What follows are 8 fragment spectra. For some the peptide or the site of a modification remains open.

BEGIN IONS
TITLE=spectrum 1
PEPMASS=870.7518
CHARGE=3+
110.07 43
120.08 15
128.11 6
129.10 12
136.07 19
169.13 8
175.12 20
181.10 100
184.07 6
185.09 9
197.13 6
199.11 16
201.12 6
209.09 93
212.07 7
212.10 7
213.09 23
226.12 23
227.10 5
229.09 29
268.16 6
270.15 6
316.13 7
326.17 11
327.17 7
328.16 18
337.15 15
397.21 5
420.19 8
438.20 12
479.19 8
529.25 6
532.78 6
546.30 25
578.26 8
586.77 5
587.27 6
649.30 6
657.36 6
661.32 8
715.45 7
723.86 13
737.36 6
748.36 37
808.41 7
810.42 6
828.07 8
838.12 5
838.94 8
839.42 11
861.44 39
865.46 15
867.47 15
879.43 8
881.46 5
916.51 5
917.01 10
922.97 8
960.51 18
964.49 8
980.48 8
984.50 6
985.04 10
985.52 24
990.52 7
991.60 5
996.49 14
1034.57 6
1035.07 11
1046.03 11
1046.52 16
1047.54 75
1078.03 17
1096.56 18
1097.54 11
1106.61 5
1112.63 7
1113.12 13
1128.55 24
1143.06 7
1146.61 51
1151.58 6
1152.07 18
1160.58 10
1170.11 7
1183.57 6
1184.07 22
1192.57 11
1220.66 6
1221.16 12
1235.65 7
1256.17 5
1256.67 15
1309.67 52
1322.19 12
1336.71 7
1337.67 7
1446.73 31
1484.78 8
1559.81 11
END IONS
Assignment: (ac)-SPQTYM(ox)DGLLHYVSVISDNSGLR
Conf.: 75%
Lower-ranked matches: other (25%)
Labelled peaks: 175.12 is y1; 546.30 is y5; 661.32 is y6; 748.36 is y7; 861.44 is y8; 960.51 is y9; 1047.54 is y10; 1146.61 is y11; 1309.67 is y12; 1446.73 is y13; 723.86 is y13^2; 1559.81 is y14; 865.46 is y16^2; 922.97 is y17^2; 996.49 is y18^2; 1078.03 is y19^2; 1128.55 is y20^2; 1192.57 is y21^2; 227.10 is b2; 964.49 is y18-CH4SO^2; 1046.03 is y19-CH4SO^2; 1160.58 is y21-CH4SO^2; 1183.57 is y21-H2O^2; 1184.07 is y21-NH3^2; 209.09 is b2-H2O; 337.15 is b3-H2O; 438.20 is b4-H2O; 199.11 is a2; 327.17 is a3; 201.12 is int(IS); 226.12 is int(PQ); 110.07 is imm. H; 136.07 is imm. Y; 1046.52 is y19-CH4SO^2 M+1

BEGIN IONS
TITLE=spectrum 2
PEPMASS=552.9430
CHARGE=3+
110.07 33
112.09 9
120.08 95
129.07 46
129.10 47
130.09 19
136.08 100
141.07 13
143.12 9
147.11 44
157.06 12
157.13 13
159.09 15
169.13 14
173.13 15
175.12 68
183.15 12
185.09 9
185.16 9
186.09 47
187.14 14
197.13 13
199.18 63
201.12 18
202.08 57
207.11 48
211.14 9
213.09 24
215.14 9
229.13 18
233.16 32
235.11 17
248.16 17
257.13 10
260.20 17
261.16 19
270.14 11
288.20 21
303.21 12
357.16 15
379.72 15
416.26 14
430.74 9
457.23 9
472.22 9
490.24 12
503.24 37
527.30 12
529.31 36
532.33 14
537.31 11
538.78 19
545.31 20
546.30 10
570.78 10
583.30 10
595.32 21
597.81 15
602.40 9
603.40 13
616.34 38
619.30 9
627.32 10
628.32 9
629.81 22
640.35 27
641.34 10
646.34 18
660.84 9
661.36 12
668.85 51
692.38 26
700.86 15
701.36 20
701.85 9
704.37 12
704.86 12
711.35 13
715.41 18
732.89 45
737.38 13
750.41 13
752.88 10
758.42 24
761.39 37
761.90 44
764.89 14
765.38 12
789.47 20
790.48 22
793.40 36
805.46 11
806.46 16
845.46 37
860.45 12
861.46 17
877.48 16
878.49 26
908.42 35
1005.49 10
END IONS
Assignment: none found

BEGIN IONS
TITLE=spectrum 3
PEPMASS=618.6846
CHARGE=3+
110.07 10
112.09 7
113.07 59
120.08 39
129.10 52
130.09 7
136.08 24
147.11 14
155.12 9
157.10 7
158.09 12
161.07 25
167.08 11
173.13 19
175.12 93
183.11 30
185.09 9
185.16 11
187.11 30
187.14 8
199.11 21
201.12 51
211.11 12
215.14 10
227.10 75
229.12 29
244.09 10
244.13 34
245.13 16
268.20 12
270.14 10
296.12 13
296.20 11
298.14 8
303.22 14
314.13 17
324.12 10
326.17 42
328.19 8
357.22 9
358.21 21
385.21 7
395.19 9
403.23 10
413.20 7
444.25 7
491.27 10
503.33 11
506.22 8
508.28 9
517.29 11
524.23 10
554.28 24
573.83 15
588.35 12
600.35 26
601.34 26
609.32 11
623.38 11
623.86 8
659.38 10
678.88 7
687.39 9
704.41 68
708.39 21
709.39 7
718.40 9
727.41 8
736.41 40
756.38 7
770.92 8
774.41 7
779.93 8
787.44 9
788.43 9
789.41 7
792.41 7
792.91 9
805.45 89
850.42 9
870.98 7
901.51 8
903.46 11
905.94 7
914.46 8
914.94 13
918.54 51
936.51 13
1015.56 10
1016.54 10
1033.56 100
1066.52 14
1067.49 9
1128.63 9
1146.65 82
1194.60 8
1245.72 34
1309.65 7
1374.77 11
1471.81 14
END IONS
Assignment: LSLS(-h2o)PEVLDLTSNSLKR
Conf.: 80%
Lower-ranked matches: LSLSPE(-h2o)VLDLTSNSLKR (10%); other (10%)
Same sequence; the site is what is uncertain.
Labelled peaks (first sequence): 175.12 is y1; 303.22 is y2; 503.33 is y4; 704.41 is y6; 805.45 is y7; 403.23 is y7^2; 918.54 is y8; 1033.56 is y9; 517.29 is y9^2; 1146.65 is y10; 573.83 is y10^2; 1245.72 is y11; 1374.77 is y12; 1471.81 is y13; 736.41 is y13^2; 770.92 is y14^2; 870.98 is y16^2; 201.12 is b2; 609.32 is b6; 708.39 is b7; 936.51 is b9; 158.09 is y1-NH3; 600.35 is y5-NH3; 787.44 is y7-H2O; 788.43 is y7-NH3; 901.51 is y8-NH3; 1015.56 is y9-H2O; 1016.54 is y9-NH3; 508.28 is y9-H2O^2; 1128.63 is y10-H2O; 678.88 is y12-H2O^2; 727.41 is y13-H2O^2; 183.11 is b2-H2O; 296.20 is b3-H2O; 173.13 is a2; 167.08 is int(S(-h2o)P); 187.14 is int(LT-CO); 199.11 is int(PE-CO); 211.11 is int(EV-H2O); 215.14 is int(LT); 227.10 is int(PE); 229.12 is int(EV); 270.14 is int(SLS(-h2o)); 296.12 is int(S(-h2o)PE); 326.17 is int(PEV); 328.19 is int(VLD); 395.19 is int(S(-h2o)PEV); 554.28 is int(PEVLD); 112.09 is imm. R-NH3

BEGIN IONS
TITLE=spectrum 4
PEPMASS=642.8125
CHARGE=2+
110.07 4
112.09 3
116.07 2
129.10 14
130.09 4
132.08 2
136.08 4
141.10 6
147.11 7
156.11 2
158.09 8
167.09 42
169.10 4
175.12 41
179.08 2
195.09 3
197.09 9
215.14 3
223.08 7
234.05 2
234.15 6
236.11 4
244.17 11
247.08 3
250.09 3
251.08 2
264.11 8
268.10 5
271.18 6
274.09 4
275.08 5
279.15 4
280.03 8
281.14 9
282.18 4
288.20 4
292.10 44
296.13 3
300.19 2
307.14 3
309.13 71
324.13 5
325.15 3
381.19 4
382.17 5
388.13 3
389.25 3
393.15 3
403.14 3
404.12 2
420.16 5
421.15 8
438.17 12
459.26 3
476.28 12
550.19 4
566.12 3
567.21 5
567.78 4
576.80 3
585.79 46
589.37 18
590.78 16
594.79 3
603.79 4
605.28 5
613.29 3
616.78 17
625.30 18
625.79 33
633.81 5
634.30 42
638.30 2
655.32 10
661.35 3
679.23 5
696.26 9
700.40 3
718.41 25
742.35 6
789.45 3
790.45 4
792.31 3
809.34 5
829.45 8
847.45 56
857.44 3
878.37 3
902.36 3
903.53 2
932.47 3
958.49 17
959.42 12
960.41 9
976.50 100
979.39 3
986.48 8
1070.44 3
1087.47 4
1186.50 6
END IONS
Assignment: NH(cam)EEEISTLR
Conf.: 90%
Chemical formula: C52H85N17O21; Bonds covered: 9 of 9
Labelled peaks: 175.12 is y1; 288.20 is y2; 389.25 is y3; 476.28 is y4; 589.37 is y5; 718.41 is y6; 847.45 is y7; 976.50 is y8; 585.79 is y9^2; 309.13 is b2; 438.17 is b3; 567.21 is b4; 696.26 is b5; 809.34 is b6; 158.09 is y1-NH3; 271.18 is y2-NH3; 459.26 is y4-NH3; 700.40 is y6-H2O; 829.45 is y7-H2O; 958.49 is y8-H2O; 292.10 is b2-NH3; 420.16 is b3-H2O; 421.15 is b3-NH3; 550.19 is b4-NH3; 679.23 is b5-NH3; 792.31 is b6-NH3; 878.37 is b7-H2O; 281.14 is a2; 633.81 is prec-H2O^2; 634.30 is prec-NH3^2; 215.14 is int(TL); 296.13 is int(H(cam)E-CO); 324.13 is int(H(cam)E); 388.13 is int(EEE); 110.07 is imm. H; 112.09 is imm. R-NH3

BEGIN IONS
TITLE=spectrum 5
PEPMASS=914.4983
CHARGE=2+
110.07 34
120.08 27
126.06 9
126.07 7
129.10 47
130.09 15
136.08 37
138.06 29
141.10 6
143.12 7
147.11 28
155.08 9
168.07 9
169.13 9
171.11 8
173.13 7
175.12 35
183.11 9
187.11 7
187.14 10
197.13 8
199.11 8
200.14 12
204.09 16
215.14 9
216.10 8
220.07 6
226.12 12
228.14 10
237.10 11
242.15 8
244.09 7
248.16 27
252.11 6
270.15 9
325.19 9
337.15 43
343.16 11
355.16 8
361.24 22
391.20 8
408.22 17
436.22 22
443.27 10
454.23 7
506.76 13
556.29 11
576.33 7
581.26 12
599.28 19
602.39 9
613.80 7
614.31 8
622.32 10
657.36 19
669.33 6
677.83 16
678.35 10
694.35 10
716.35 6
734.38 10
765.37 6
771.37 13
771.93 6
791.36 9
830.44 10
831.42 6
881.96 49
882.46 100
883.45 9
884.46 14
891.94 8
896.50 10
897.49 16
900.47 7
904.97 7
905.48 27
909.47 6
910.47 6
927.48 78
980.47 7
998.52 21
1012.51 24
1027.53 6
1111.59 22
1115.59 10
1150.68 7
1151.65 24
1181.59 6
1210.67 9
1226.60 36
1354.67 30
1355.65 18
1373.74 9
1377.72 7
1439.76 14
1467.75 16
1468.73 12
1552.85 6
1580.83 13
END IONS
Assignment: LGDREAELQVDQILTK
Conf.: 99%
Chemical formula: C78H134N22O28; Bonds covered: 11 of 15; Termini: one end was not made by the enzyme
Labelled peaks: 147.11 is y1; 248.16 is y2; 361.24 is y3; 602.39 is y5; 771.93 is y13^2; 171.11 is b2; 771.37 is b7; 884.46 is b8; 1012.51 is b9; 506.76 is b9^2; 1111.59 is b10; 556.29 is b10^2; 1226.60 is b11; 613.80 is b11^2; 1354.67 is b12; 677.83 is b12^2; 1467.75 is b13; 734.38 is b13^2; 1580.83 is b14; 129.10 is y1-H2O; 130.09 is y1-NH3; 669.33 is b12-NH3^2; 143.12 is a2; 1439.76 is a13; 1552.85 is a14; 905.48 is prec-H2O^2; 343.16 is int(QVD)

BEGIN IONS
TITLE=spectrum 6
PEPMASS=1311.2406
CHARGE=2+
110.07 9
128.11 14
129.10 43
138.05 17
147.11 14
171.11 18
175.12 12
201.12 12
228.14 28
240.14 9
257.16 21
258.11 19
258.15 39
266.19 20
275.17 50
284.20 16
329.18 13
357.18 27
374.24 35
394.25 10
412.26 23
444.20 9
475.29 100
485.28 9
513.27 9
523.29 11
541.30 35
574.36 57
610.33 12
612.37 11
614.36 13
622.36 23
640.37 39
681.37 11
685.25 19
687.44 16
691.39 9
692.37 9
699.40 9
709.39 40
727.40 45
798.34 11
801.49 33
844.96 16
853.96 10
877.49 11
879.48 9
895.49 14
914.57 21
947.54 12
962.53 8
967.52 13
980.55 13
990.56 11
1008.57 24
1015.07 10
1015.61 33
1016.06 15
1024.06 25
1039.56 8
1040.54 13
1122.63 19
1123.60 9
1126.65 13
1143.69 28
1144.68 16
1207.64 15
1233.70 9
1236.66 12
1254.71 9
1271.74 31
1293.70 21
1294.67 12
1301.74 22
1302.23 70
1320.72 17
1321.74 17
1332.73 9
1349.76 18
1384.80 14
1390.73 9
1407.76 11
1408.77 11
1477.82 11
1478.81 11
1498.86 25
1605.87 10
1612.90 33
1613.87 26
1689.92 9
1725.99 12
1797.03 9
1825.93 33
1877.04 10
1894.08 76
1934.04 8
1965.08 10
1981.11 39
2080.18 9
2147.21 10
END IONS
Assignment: (carb)-LKQEVSPALNNLQQTLNIVTVQK
Conf.: 60%
Lower-ranked matches: LK(carb)QEVSPALNNLQQTLNIVTVQK (25%); other (15%)
Same sequence; the site is what is uncertain.
Labelled peaks (first sequence): 147.11 is y1; 275.17 is y2; 374.24 is y3; 475.29 is y4; 574.36 is y5; 687.44 is y6; 801.49 is y7; 914.57 is y8; 1015.61 is y9; 1143.69 is y10; 1271.74 is y11; 1384.80 is y12; 1498.86 is y13; 1612.90 is y14; 1725.99 is y15; 1797.03 is y16; 1894.08 is y17; 947.54 is y17^2; 1981.11 is y18; 2080.18 is y19; 1123.60 is b10; 1478.81 is b13; 2147.21 is b19; 257.16 is y2-H2O; 258.15 is y2-NH3; 1126.65 is y10-NH3; 1254.71 is y11-NH3; 1877.04 is y17-NH3; 610.33 is b11-H2O^2; 1332.73 is b12-H2O; 1689.92 is b15-H2O; 1016.06 is b18-NH3^2; 129.10 is a1; 1302.23 is prec-H2O^2; 201.12 is int(VT); 228.14 is int(LN); 258.11 is int(QE); 329.18 is int(TLN); 357.18 is int(QEV)

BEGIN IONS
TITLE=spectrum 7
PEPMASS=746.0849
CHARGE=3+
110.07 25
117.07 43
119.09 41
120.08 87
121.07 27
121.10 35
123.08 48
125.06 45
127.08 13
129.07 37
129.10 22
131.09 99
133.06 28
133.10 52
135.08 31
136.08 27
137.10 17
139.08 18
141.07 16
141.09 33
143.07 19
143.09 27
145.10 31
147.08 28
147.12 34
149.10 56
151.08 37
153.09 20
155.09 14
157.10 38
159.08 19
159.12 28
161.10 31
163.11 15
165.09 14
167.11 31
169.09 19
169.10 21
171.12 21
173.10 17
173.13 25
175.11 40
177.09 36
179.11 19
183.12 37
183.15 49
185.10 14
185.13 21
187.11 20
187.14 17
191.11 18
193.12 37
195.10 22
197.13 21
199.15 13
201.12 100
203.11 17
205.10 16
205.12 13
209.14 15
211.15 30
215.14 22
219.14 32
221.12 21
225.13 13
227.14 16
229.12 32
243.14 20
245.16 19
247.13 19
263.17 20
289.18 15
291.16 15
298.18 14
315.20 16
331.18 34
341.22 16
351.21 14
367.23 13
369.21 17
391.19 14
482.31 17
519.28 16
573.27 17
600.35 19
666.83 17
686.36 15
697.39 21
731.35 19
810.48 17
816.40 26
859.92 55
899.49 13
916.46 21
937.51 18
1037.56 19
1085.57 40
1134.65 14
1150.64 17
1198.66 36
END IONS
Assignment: EVPLSALTNILSAQLISHW(ox)K
Conf.: 35%
Lower-ranked matches: other (65%)
Labelled peaks: 147.12 is y1; 573.27 is y4; 686.36 is y5; 1085.57 is y9; 1198.66 is y10; 899.49 is y16^2; 229.12 is b2; 129.10 is y1-H2O; 331.18 is y2-H2O; 1134.65 is b11-NH3; 201.12 is a2; 298.18 is a3; 110.07 is imm. H

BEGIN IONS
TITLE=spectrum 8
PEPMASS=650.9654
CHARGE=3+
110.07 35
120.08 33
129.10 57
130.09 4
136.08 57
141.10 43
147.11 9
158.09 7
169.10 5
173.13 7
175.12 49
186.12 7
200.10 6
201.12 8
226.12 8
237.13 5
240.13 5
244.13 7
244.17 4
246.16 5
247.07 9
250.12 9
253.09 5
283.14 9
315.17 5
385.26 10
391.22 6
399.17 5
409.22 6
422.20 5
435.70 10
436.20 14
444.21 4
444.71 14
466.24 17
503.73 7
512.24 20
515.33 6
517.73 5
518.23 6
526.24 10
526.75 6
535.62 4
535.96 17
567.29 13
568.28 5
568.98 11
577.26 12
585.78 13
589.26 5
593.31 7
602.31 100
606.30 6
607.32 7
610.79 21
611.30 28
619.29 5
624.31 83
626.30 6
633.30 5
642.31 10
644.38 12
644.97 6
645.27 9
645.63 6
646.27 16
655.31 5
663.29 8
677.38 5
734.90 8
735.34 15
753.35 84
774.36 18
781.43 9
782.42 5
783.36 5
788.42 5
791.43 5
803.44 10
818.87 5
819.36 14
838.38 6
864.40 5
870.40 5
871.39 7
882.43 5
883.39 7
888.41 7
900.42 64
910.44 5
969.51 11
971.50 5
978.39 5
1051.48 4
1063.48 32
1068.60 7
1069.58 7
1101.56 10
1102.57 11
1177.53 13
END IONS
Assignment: (cam)-KEESDKNYFEGTGYAR
Conf.: 50%
Lower-ranked matches: K(cam)EESDKNYFEGTGYAR (40%)
Same sequence; the site is what is uncertain.
Labelled peaks (first sequence): 175.12 is y1; 246.16 is y2; 409.22 is y3; 466.24 is y4; 567.29 is y5; 624.31 is y6; 753.35 is y7; 900.42 is y8; 1063.48 is y9; 1177.53 is y10; 589.26 is y10^2; 818.87 is y14^2; 883.39 is y15^2; 186.12 is b1; 315.17 is b2; 444.21 is b3; 646.27 is b5; 774.36 is b6; 888.41 is b7; 444.71 is b7^2; 1051.48 is b8; 526.24 is b8^2; 158.09 is y1-NH3; 606.30 is y6-H2O; 735.34 is y7-H2O; 870.40 is b7-H2O; 871.39 is b7-NH3; 435.70 is b7-H2O^2; 436.20 is b7-NH3^2; 517.73 is b8-NH3^2; 644.97 is prec-H2O^3; 244.13 is int(DK); 120.08 is imm. F; 136.08 is imm. Y; 518.23 is b8-NH3^2 M+1

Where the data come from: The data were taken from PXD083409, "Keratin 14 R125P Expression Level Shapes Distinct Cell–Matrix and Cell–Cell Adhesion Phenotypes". The sample was prepared from Homo sapiens. Protease used: trypsin. Instrument used: Q Exactive HF.